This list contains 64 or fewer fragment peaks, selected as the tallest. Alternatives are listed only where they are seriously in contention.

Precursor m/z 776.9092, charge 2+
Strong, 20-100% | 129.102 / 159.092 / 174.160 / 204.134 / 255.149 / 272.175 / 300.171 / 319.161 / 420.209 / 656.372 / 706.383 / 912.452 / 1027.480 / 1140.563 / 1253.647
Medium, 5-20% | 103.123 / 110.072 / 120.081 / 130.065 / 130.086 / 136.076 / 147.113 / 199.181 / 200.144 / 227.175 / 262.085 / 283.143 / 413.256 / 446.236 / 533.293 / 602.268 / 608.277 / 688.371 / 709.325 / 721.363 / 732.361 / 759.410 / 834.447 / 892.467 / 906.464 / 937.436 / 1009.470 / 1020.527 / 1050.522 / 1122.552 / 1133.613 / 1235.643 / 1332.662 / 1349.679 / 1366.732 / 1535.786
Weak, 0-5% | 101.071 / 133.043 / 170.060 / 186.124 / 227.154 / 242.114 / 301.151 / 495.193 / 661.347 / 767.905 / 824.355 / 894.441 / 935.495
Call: WLILDHNQLTN(+0.98)GK [very high, 99%]
PTMs: deamidation on N11 | Elemental formula: C70H109N19O21 | Measured neutral mass: 1551.804 Da | Residues whose order the peaks leave open: H6-N7
Labelled peaks:
101.071  immonium Q
110.072  immonium H
129.102  y1-H2O
130.086  y1-NH3
147.113  y1
159.092  immonium W
186.124  y2-H2O
199.181  LI-CO internal
204.134  y2
227.175  LI internal
272.175  a2
300.171  b2
301.151  y3-H2O
319.161  y3
413.256  b3
420.209  y4
495.193  DHNQ internal
533.293  y5
661.347  y6
767.905  parent-H2O++
892.467  b7
894.441  y8-H2O
912.452  y8
1009.470  y9-H2O
1020.527  b8
1027.480  y9
1122.552  y10-H2O
1133.613  b9
1140.563  y10
1235.643  y11-H2O
1253.647  y11
1332.662  b11-NH3
1349.679  b11
1366.732  y12

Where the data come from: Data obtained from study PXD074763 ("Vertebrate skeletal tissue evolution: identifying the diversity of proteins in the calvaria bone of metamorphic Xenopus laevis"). The sample analysed here came from Xenopus laevis. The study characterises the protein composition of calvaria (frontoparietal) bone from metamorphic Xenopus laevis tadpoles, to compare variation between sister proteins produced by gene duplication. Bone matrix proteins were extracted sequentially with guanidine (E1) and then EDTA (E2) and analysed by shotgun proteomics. Conditions of this sample: material: calvaria bone (frontoparietal); time: stage NF60 (metamorphic tadpole). Protein cleavage by trypsin. What were the spectra measured on? Q Exactive HF-X. The peak lists were processed by MaxQuant, which moves fragments of known charge to their 1+ m/z.